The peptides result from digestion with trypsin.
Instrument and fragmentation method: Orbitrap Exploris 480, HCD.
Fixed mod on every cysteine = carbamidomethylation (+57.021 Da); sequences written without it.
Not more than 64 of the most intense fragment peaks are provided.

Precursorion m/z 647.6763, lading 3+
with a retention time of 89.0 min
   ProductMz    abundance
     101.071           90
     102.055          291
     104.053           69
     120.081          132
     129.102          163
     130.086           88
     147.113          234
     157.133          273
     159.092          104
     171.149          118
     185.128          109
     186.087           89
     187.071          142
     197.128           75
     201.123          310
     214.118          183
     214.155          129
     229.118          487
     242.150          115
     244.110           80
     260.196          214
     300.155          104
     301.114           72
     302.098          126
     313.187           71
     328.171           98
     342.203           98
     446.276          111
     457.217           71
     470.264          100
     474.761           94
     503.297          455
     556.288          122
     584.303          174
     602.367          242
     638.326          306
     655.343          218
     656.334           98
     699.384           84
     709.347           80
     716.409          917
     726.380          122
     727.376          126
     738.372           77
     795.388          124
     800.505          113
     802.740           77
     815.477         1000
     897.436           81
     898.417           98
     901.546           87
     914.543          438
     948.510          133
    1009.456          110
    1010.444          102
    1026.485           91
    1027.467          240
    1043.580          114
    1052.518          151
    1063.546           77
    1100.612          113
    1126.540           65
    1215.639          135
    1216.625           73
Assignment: VELQNAAN(deam)GEVVNVGWIK
How sure: 98%
Close rivals: n/a
Theoretical neutral mass: 1940.0003 Da
Share of listed intensity explained: 75%
Observed mass: 1940.007 Da
Order not fixed by the main ion series: V1-E2
Interpreted peaks: 815.477 [y7], 716.409 [y6], 229.118 [b2], 503.297 [y4], 914.543 [y8], 201.123 [a2], 102.055 [E immonium], 602.367 [y5], 1027.467 [b10], 147.113 [y1], 655.343 [b6], 260.196 [y2], 214.118 [internal-VN], 584.303 [b5], 129.102 [y1-H2O], 187.071 [internal-AN(deam)], 1215.639 [y11], 214.155 [internal-LQ-CO], 727.376 [y14-H2O++], 302.098 [internal-N(deam)GE], 726.380 [b7], 242.150 [internal-LQ], 1043.580 [y9], 1100.612 [y10], 446.276 [y3], 1009.456 [b10-H2O], 159.092 [W immonium], 1010.444 [b10-NH3], 470.264 [b4], 342.203 [b3], 898.417 [b9], 101.071 [Q immonium], 186.087 [internal-NA], 130.086 [y1-NH3], 699.384 [y6-NH3], 244.110 [internal-GW], 709.347 [b7-NH3], 457.217 [internal-NVGW], 313.187 [internal-VVN], 1126.540 [b11]